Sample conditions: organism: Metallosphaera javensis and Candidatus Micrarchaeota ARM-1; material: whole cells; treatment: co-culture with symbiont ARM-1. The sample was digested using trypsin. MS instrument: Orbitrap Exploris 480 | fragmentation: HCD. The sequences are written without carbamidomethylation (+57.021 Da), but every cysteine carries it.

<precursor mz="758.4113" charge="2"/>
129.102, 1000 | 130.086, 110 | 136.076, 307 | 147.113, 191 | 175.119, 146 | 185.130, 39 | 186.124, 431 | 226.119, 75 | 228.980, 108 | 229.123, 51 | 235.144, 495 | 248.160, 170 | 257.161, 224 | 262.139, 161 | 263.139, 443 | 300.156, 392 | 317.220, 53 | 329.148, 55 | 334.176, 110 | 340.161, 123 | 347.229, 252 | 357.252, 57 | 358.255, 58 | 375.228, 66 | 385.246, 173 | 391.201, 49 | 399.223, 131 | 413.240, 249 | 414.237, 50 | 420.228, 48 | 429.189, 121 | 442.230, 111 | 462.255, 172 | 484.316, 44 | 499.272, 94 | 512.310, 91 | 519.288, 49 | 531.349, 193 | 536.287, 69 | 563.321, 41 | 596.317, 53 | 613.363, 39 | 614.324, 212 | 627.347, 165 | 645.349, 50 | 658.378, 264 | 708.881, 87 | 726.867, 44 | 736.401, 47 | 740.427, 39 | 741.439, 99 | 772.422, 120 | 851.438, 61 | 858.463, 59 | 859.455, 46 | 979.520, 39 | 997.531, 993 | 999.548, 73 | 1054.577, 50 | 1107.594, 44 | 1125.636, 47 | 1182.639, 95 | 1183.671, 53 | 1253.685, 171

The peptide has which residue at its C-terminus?
Lysine, written K.

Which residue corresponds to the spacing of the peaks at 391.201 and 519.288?
Observed difference: 128.087. Matching residue: lysine (K). Residue mass: 128.095.

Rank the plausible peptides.
VYAGKPQNPVSLDK, 99%

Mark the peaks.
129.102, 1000 [y1-H2O] | 130.086, 110 [y1-NH3] | 136.076, 307 [Imm-Y] | 147.113, 191 [y1] | 175.119, 146 [?] | 185.130, 39 [?] | 186.124, 431 [int(GK)] | 226.119, 75 [int(PQ)] | 228.980, 108 [?] | 229.123, 51 [?] | 235.144, 495 [a2] | 248.160, 170 [?] | 257.161, 224 [int(AGK)] | 262.139, 161 [y2] | 263.139, 443 [b2] | 300.156, 392 [?] | 317.220, 53 [?] | 329.148, 55 [?] | 334.176, 110 [b3] | 340.161, 123 [int(PQN)] | 347.229, 252 [?] | 357.252, 57 [?] | 358.255, 58 [?] | 375.228, 66 [y3] | 385.246, 173 [?] | 391.201, 49 [b4] | 399.223, 131 [?] | 413.240, 249 [?] | 414.237, 50 [?] | 420.228, 48 [int(YAGK)] | 429.189, 121 [?] | 442.230, 111 [y8-NH3(2+)] | 462.255, 172 [y4] | 484.316, 44 [?] | 499.272, 94 [y9(2+)] | 512.310, 91 [?] | 519.288, 49 [b5] | 531.349, 193 [?] | 536.287, 69 [int(PQNPV)] | 563.321, 41 [y10(2+)] | 596.317, 53 [?] | 613.363, 39 [?] | 614.324, 212 [?] | 627.347, 165 [y12(2+)] | 645.349, 50 [?] | 658.378, 264 [y6] | 708.881, 87 [y13(2+)] | 726.867, 44 [?] | 736.401, 47 [?] | 740.427, 39 [?] | 741.439, 99 [?] | 772.422, 120 [y7] | 851.438, 61 [?] | 858.463, 59 [b8] | 859.455, 46 [?] | 979.520, 39 [y9-H2O] | 997.531, 993 [y9] | 999.548, 73 [?] | 1054.577, 50 [b10] | 1107.594, 44 [?] | 1125.636, 47 [y10] | 1182.639, 95 [y11] | 1183.671, 53 [?] | 1253.685, 171 [y12]

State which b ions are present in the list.
b2, b3, b4, b5, b8 and b10.

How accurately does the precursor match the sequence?
That is an error of -0.8 ppm, since the calculated m/z is 758.4119.

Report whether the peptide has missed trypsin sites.
Missed cleavages: none.

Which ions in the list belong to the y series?
y1, y2, y3, y4, y6, y7, y9, y10, y11, y12 and y13.